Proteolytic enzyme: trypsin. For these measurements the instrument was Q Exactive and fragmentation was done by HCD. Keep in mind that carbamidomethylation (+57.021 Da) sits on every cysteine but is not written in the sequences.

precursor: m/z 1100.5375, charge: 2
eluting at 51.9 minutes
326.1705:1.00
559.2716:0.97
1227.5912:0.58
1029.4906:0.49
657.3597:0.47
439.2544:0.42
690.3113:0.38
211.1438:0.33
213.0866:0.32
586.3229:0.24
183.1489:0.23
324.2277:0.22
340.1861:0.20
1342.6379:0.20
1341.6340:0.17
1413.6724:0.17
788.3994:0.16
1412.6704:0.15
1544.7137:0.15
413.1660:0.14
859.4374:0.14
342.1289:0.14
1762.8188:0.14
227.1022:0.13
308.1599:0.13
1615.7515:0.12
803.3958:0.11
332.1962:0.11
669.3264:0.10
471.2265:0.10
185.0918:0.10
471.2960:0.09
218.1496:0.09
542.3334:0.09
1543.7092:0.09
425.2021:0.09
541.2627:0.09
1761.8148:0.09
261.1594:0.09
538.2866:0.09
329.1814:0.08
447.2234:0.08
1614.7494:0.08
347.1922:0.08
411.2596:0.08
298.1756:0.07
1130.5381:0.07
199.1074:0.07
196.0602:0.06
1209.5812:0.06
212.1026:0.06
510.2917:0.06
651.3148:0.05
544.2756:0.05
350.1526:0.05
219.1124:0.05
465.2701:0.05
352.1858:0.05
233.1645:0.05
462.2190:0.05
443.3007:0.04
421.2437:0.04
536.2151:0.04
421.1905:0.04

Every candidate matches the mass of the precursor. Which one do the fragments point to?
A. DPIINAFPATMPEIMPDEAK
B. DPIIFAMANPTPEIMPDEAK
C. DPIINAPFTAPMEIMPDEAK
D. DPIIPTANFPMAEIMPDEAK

Selected: B, DPIIFAMANPTPEIMPDEAK.

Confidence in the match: 0.99
Annotated peaks: 326.1705 (b(3)) | 559.2716 (y(5)) | 1227.5912 (y(11)) | 1029.4906 (y(9)) | 657.3597 (b(6)) | 439.2544 (b(4)) | 690.3113 (y(6)) | 211.1438 (int(PI)) | 213.0866 (b(2)) | 586.3229 (b(5)) | 183.1489 (int(PI-CO)) | 324.2277 (int(PII)) | 340.1861 (int(PEI)) | 1342.6379 (y(12) M+1) | 1341.6340 (y(12)) | 1413.6724 (y(13) M+1) | 788.3994 (b(7)) | 1412.6704 (y(13)) | 1544.7137 (y(14) M+1) | 413.1660 (int(PDEA)) | 859.4374 (b(8)) | 342.1289 (int(PDE)) | 1762.8188 (y(16) M+1) | 227.1022 (int(PE)) | 308.1599 (b(3)-H2O) | 1615.7515 (y(15) M+1) | 803.3958 (y(7)) | 332.1962 (int(IFA)) | 669.3264 (int(PTPEIM)) | 471.2265 (int(PEIM)) | 185.0918 (a(2)) | 471.2960 (int(PIIF)) | 218.1496 (y(2)) | 542.3334 (int(PIIFA)) | 1543.7092 (y(14)) | 425.2021 (int(PTPE)) | 541.2627 (y(5)-H2O) | 1761.8148 (y(16)) | 261.1594 (int(IF)) | 538.2866 (int(PTPEI)) | 329.1814 (y(3)-H2O) | 1614.7494 (y(15)) | 347.1922 (y(3)) | 411.2596 (a(4)) | 298.1756 (a(3)) | 1130.5381 (y(10)) | 199.1074 (int(PT)) | 1209.5812 (y(11)-H2O) | 212.1026 (int(NP)) | 350.1526 (int(FAM)) | 219.1124 (int(FA)) | 233.1645 (int(IF-CO)) | 462.2190 (y(4)) | 421.2437 (b(4)-H2O) | 421.1905 (int(FAMA))